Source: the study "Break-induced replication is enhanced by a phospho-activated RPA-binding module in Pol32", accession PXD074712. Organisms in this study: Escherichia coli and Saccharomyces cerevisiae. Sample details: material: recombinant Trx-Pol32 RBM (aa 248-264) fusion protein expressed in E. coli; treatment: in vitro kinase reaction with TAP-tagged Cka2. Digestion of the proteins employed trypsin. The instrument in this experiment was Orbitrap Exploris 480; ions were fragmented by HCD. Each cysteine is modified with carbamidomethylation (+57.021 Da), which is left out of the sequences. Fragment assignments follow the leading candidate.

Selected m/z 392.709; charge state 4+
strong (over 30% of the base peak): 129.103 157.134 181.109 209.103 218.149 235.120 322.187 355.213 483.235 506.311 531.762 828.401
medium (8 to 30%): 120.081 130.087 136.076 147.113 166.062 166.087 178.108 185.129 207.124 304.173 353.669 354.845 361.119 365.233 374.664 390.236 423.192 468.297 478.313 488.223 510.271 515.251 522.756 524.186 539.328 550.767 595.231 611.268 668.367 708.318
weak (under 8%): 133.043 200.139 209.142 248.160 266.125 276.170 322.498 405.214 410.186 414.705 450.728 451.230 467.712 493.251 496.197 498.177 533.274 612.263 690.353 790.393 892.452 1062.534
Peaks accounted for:
m/z 147.113: y1+ +K
m/z 218.149: y2+ +A
m/z 355.213: y3+ +H
m/z 178.108: y3++
m/z 468.297: y4+ +I
m/z 539.328: y5+ +A
m/z 668.367: y6+ +E
m/z 828.401: y7+ +C
m/z 414.705: y7++
m/z 483.235: y8++ +H
m/z 322.498: y8+++
m/z 1062.534: y9+ +P
m/z 531.762: y9++
m/z 354.845: y9+++
m/z 209.103: b2+ +HA
m/z 322.187: b3+ +I
m/z 506.311: b5+ +AI
m/z 450.728: b8++ +PHC
m/z 515.251: b9++ +E
m/z 550.767: b10++ +A
m/z 405.214: b11+++ +I
m/z 129.103: y1-H2O+
m/z 130.087: y1-NH3+
m/z 200.139: y2-H2O+
m/z 522.756: y9-H2O++
m/z 304.173: b3-H2O+
m/z 181.109: a2+
m/z 478.313: a5+
m/z 157.134: int. AI-CO
m/z 185.129: int. AI
m/z 207.124: int. PH-CO
m/z 235.120: int. PH
m/z 361.119: int. CEA
m/z 451.230: int. EAIH
m/z 498.177: int. HCEA
m/z 595.231: int. PHCEA
m/z 708.318: int. PHCEAI
m/z 133.043: imm. C(cam)
Sequence: HAIAIPHCEAIHAK (confident, 99%)
Formula: C69H110N22O18S | Monoisotopic mass: 1566.8089 Da | Explained intensity: 77% | Cleavages seen: 11 of 13 | Source protein: PTS system galactitol-specific EIIA component (gatA, P69814) | Residues: 56-69 | Species: Escherichia coli | Precursor neutral mass: 1566.807 Da | Cleavage: one end was not made by the enzyme | Order not fixed by the main ion series: H1-A2, A4-I5